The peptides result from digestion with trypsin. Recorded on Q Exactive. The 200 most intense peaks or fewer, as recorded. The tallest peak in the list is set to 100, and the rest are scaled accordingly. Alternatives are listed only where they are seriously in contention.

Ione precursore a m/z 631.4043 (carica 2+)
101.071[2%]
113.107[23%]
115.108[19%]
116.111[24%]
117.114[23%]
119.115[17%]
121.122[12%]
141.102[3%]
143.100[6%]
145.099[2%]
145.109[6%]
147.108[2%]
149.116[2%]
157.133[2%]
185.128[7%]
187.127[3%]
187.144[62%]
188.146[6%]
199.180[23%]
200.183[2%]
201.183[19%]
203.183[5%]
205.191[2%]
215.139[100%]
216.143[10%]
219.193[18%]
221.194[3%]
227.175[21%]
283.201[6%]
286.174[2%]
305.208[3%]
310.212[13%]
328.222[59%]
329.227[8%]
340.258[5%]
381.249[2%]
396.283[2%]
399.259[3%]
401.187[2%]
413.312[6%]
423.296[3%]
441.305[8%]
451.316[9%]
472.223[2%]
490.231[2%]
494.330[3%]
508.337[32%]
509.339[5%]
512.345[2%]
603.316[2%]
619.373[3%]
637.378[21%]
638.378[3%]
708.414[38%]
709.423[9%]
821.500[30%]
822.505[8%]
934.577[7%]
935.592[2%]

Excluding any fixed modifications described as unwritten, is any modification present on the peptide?
Yes, as follows: an iTRAQ 8-plex tag on K8.

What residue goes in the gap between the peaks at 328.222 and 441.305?
Measured gap 113.083 versus residue mass 113.084: a match to leucine or isoleucine (L/I).

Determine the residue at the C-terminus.
Lysine, symbol K.

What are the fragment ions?
451.316: y1 | 708.414: y3 | 821.500: y4 | 934.577: y5 | 215.139: b2 | 328.222: b3 | 441.305: b4 | 310.212: b3-H2O | 423.296: b4-H2O | 187.144: a2 | 413.312: a4 | 199.180: internal LI-CO | 227.175: internal LI | 340.258: internal LIL | 101.071: Imm-Q | 113.107: reporter | 115.108: reporter | 116.111: reporter | 117.114: reporter | 119.115: reporter | 121.122: reporter | 188.146: a2 isotope | 200.183: internal LI-CO isotope | 216.143: b2 isotope | 329.227: b3 isotope | 709.423: y3 isotope | 822.505: y4 isotope

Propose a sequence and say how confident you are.
1. LTLILQEK[iTRAQ8plex] (95%)

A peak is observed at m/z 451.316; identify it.
That's y1 at m/z 451.316, in other words the last residue (K), charge 1+.

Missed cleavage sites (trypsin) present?
None present.

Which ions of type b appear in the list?
b2, b3 and b4.

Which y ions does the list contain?
y1, y3, y4 and y5.